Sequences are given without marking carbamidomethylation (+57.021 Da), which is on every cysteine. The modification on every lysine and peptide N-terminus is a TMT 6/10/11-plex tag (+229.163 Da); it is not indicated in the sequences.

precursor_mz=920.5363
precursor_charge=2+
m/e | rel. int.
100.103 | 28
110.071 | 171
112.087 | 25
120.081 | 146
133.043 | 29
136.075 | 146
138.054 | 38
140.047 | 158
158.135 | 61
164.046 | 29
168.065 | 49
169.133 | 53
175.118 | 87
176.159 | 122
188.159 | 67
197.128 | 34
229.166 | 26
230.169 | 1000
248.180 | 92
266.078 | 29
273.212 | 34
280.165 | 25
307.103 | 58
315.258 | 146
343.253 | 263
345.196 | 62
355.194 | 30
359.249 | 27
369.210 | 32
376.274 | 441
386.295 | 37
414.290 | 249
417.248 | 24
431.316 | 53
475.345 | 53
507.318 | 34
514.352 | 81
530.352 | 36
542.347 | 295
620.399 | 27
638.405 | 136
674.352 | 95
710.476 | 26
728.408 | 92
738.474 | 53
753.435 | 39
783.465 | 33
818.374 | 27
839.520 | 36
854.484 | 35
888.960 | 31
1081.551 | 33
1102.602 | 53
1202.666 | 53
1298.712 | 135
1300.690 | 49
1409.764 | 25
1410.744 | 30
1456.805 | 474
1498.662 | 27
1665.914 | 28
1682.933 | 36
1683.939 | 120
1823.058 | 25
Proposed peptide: LAQPVTFTDYVK 99%
Modifications: only the fixed ones
Chemical formula: C81[13C]8H140N16[15N]2O23
Monoisotopic mass: 1839.0548 Da
Matched intensity: 59%
Bond coverage: 10 of 11
Source protein: Peptidase S1 domain-containing protein (NEMVEDRAFT_v1g164017, A7RXZ9)
Measured neutral mass: 1839.058 Da
Order taken from the database: P4-V5
Fragment ions: 120.081 [immonium F]; 136.075 [immonium Y]; 169.133 [internal PV-CO]; 197.128 [internal PV]; 230.169 [cleaved tag]; 315.258 [a1]; 343.253 [b1]; 359.249 [y1-NH3]; 376.274 [y1]; 386.295 [a2]; 414.290 [b2]; 475.345 [y2]; 514.352 [a3]; 542.347 [b3]; 620.399 [y3-H2O]; 638.405 [y3]; 710.476 [a5]; 738.474 [b5]; 753.435 [y4]; 839.520 [b6]; 854.484 [y5]; 1102.602 [y7]; 1202.666 [b9]; 1298.712 [y9]; 1409.764 [y10-NH3]

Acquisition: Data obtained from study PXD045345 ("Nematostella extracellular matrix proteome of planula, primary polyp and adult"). Species sampled: Nematostella vectensis. The sample: material: decellularized mesoglea (extracellular matrix). Protease used: trypsin. MS/MS acquired on Q Exactive.